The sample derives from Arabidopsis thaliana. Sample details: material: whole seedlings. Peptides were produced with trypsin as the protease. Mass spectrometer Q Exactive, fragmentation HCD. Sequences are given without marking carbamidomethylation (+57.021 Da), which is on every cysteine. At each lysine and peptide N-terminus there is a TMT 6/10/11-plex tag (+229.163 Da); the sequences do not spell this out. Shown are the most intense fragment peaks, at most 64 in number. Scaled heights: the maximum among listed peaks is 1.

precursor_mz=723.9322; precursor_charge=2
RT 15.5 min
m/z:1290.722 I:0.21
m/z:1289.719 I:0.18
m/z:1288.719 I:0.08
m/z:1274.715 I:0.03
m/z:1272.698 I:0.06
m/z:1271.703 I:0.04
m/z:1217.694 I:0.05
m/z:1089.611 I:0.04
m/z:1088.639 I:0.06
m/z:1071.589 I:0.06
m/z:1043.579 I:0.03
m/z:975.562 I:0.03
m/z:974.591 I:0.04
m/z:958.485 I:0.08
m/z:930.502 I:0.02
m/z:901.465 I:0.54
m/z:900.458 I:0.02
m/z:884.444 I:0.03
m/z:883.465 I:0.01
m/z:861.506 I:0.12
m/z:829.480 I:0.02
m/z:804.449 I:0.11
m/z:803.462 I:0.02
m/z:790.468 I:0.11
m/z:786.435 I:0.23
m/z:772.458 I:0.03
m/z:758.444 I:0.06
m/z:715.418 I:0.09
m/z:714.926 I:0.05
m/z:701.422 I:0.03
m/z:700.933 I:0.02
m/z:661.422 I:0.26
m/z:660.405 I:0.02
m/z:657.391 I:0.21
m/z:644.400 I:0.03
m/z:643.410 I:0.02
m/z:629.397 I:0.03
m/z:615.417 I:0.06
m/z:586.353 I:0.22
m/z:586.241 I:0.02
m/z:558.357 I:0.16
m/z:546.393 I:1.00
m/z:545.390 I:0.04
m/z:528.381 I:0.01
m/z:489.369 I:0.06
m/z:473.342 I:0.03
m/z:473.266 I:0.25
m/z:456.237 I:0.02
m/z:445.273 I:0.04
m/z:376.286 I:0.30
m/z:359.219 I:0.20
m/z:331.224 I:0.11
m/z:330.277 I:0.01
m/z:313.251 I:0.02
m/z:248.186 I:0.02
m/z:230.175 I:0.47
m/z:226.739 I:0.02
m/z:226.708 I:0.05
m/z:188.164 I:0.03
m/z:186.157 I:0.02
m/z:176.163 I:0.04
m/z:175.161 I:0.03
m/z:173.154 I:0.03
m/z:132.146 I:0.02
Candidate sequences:
1) ENLAEN[+0.9840]GIK | probable, 90%
Molecular formula: C57[13C]8H109N13[15N]2O21; Precursor mass error: +25.3 ppm; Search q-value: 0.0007; Precursor neutral mass: 1445.850 Da; Stretches of unproven order: none
What each peak is: 230.175 intact tag | 331.224 a1 | 359.219 b1 | 376.286 y1 | 445.273 a2 | 456.237 b2-NH3 | 473.266 b2 | 489.369 y2 | 528.381 y3-H2O | 546.393 y3 | 558.357 a3 | 586.353 b3 | 629.397 a4 | 643.410 y4-H2O | 644.400 y4-NH3 | 657.391 b4 | 661.422 y4 | 714.926 parent-H2O++ | 715.418 parent-NH3++ | 758.444 a5 | 772.458 y5-H2O | 786.435 b5 | 790.468 y5 | 861.506 y6 | 884.444 b6-NH3 | 901.465 b6 | 930.502 a7 | 958.485 b7 | 974.591 y7 | 1088.639 y8